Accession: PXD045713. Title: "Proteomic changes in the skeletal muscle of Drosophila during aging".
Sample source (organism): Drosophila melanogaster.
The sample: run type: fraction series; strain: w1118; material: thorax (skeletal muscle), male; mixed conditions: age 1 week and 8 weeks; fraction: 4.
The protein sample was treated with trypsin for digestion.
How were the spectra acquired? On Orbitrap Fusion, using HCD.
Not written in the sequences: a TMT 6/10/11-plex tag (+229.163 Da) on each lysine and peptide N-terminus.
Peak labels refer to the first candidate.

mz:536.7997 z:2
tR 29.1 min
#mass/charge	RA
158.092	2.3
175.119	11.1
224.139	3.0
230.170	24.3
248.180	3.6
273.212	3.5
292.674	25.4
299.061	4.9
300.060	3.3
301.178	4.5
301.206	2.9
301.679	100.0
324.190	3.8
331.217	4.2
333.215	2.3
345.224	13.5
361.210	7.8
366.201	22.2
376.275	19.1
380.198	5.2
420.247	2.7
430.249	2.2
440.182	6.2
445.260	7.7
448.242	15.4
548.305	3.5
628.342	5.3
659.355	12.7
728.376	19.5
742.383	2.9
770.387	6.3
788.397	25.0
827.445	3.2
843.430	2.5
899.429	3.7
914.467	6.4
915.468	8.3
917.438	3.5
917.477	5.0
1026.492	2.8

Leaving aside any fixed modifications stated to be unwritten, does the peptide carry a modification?
None.

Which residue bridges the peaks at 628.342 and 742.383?
They sit 114.041 apart, and that matches asparagine (N) (residue mass 114.043).

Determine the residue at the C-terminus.
Arginine, symbol R.

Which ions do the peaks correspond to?
y1 +R at 175.119; y3 +VA at 345.224; y6 +PAD at 628.342; y7 +N at 742.383; b1 +T at 331.217; b2 +N at 445.260; b5 +PAD at 728.376; b6 +V at 827.445; y1-NH3 at 158.092; intact tag at 230.170

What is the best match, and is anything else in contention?
TNPADVAR
Estimated probability: 0.99

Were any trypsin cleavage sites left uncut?
Missed cleavages: none.

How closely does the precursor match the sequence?
The error is -2.5 ppm, given a calculated m/z of 536.8011.

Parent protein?
Phosphoenolpyruvate carboxykinase [GTP] (Pepck1, P20007), residues 105 to 112 (other genes whose proteins hold it: 1).

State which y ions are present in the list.
y1, y3, y6 and y7.